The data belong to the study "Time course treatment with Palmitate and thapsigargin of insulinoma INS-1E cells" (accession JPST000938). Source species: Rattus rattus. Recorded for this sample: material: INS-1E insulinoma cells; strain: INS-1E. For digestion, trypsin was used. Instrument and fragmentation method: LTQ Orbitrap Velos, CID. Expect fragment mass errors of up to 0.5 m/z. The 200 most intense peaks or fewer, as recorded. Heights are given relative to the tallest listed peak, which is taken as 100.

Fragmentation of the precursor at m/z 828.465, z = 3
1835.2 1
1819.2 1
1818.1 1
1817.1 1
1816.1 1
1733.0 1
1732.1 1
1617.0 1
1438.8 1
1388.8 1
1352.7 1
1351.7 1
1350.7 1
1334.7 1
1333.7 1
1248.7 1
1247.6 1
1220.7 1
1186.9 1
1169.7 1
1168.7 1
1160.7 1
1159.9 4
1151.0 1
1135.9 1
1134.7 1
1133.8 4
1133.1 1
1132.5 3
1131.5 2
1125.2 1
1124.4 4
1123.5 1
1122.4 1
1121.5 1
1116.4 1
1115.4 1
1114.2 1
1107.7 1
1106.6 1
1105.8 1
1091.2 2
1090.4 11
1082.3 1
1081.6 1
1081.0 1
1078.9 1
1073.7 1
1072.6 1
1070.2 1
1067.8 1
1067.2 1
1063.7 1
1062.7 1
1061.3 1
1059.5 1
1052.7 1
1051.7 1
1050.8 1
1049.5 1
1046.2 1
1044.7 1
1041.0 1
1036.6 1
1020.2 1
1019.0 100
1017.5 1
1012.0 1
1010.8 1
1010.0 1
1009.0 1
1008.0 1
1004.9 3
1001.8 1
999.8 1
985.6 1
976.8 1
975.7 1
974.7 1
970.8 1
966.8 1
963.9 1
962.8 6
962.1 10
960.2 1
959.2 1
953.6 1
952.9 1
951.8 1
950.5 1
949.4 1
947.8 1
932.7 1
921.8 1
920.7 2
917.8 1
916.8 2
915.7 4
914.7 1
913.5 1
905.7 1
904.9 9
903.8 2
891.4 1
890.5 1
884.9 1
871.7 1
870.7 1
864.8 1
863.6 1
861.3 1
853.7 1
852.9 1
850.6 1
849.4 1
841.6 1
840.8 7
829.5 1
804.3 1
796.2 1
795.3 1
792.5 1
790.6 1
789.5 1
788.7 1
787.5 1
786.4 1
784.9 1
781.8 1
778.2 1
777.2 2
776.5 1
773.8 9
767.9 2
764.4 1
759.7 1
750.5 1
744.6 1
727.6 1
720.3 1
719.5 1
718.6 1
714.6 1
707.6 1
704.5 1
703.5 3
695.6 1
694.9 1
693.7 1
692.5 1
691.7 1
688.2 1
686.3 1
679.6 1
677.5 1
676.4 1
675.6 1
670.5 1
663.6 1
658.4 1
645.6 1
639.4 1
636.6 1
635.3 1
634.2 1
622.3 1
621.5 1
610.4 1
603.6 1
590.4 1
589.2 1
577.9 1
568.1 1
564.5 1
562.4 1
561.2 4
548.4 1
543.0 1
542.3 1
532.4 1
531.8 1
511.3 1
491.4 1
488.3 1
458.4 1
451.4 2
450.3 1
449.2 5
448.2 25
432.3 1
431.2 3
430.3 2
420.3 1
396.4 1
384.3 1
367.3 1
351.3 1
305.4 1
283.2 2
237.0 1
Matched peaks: y4-NH3+ 431.2, y4-NH3+ isotope 432.3, y4+ 448.2, y4+ isotope 449.2, y5+ 561.2, y5+ isotope 562.4, b4+ 703.5, b4+ isotope 704.5, b10++ 840.8, b11++ 904.9, b6+ 915.7, b6+ isotope 916.8, b12++ 962.1, b13++ 1019.0, b15++ 1124.4, b8+ 1133.8, b8+ isotope 1134.7, b16++ 1159.9
Proposed peptide: [+304.2054]-DAVLLVFANK[+304.2054]QDLPNAM[+15.9949]
Certainty: strong
Molecular formula: C97[13C]14H183N27[15N]2O32S; Theoretical neutral mass: 2482.3715 Da; Cleavages seen: 9 of 16; Neutral mass: 2482.373 Da